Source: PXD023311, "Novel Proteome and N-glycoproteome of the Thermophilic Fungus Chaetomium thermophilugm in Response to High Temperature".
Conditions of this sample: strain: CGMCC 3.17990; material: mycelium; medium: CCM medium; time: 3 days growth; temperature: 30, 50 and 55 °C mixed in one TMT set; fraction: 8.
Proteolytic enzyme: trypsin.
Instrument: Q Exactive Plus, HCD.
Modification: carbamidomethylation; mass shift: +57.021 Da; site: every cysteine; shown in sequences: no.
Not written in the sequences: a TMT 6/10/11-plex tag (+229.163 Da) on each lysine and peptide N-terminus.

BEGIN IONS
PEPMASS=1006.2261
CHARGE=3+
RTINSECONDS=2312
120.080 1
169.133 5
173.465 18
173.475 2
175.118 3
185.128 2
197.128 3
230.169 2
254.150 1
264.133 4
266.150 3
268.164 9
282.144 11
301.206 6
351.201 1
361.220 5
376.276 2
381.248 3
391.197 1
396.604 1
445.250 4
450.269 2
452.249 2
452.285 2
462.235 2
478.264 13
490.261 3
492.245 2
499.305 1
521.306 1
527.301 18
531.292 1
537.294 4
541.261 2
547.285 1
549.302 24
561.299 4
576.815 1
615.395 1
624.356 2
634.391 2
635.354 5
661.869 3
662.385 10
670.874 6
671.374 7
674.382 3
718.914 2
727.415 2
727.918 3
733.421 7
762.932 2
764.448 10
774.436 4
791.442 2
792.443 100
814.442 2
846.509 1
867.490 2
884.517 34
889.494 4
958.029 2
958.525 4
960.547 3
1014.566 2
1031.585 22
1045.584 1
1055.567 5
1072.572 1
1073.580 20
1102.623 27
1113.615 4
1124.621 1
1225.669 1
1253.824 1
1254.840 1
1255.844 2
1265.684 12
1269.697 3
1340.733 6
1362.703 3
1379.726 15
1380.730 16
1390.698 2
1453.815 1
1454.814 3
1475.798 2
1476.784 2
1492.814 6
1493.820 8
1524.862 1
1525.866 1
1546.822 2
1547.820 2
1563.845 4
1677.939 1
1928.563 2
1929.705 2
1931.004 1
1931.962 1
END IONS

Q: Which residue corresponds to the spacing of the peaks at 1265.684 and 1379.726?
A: The step is 114.042; asparagine (N) has residue mass 114.043 and matches it.

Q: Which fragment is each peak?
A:
immonium F	120.080
int(PV-CO)	169.133
y1	175.118
int(AL)	185.128
int(PV)	197.128
tag ion	230.169
int(PPS-H2O)	264.133
int(PPA)	266.150
int(PVA)	268.164
int(PPS)	282.144
b1	301.206
y3	361.220
int(PVAL)	381.248
int(LNY)	391.197
int(PSPVA)	452.249
int(PVALA)	452.285
int(ALNY)	462.235
int(PPSPV)	478.264
y4	490.261
int(PEPPA)	492.245
a3	499.305
b3	527.301
int(PPAPPS)	547.285
int(PPSPVA)	549.302
y5	561.299
b4	624.356
y6	674.382
a6	764.448
b6-H2O	774.436
b6	792.443
y8-NH3	867.490
y8	884.517
b7	889.494
y9-NH3	1014.566
y9	1031.585
a9	1045.584
b9-H2O	1055.567
b9	1073.580
y10	1102.623
y11	1265.684
b11	1269.697
b12	1340.733
y12-NH3	1362.703
y12	1379.726
y12 iso1	1380.730
b13	1453.815
y13-NH3	1475.798
y13	1492.814
y13 iso1	1493.820
b14	1524.862
b14 iso1	1525.866
y14-NH3	1546.822
y14-NH3 iso1	1547.820
y14	1563.845

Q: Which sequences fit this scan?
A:
* APEPPAPPSPVALALNYAFPLLAESVR (confidence 0.99)

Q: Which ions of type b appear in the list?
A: b1, b3, b4, b6, b7, b9, b11, b12, b13 and b14.

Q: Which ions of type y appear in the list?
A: y1, y3, y4, y5, y6, y8, y9, y10, y11, y12, y13 and y14.

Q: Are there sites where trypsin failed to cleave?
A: Zero missed sites.